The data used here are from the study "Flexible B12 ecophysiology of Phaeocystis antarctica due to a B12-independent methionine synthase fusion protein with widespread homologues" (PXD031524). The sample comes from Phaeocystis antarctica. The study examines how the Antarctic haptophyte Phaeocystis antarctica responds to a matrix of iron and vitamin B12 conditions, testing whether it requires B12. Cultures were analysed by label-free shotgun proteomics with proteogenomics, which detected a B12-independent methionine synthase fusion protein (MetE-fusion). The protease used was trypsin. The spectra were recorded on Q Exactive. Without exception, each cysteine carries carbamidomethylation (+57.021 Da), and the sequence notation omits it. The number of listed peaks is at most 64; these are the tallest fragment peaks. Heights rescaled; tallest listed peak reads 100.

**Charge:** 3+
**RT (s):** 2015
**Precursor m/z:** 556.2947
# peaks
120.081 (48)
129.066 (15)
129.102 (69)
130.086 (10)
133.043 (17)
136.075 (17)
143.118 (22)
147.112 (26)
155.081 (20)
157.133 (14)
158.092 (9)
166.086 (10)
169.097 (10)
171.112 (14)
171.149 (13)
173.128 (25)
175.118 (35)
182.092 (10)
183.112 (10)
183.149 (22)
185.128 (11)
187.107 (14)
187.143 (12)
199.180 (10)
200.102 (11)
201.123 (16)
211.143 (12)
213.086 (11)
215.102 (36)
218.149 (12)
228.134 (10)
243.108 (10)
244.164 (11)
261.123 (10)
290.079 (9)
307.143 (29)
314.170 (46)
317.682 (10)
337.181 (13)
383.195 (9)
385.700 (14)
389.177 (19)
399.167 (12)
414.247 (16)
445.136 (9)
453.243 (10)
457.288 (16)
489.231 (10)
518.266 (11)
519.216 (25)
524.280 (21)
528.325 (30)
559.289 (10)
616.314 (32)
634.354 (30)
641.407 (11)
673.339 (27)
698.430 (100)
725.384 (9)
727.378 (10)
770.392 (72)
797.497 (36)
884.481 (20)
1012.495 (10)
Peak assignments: 175.118 is y1, 673.339 is y5, 770.392 is y6, 385.700 is y6^2+, 1012.495 is y8, 200.102 is b2, 158.092 is y1-NH3, 725.384 is y13-H2O^2+, 182.092 is b2-H2O, 383.195 is b4-NH3, 453.243 is b5-H2O, 524.280 is b6-H2O, 136.075 is imm(Y)
Shortlist:
#1 QATVAALNQPPHYTR [90%]
Mods: none | Theoretical neutral mass: 1665.8587 Da | Share of listed intensity explained: 20% | Bonds covered: 5 of 14 | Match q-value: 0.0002 | Source protein: Uncharacterized protein (PANT1444_LOCUS7512, A0A7S0EE06) | Species: Phaeocystis antarctica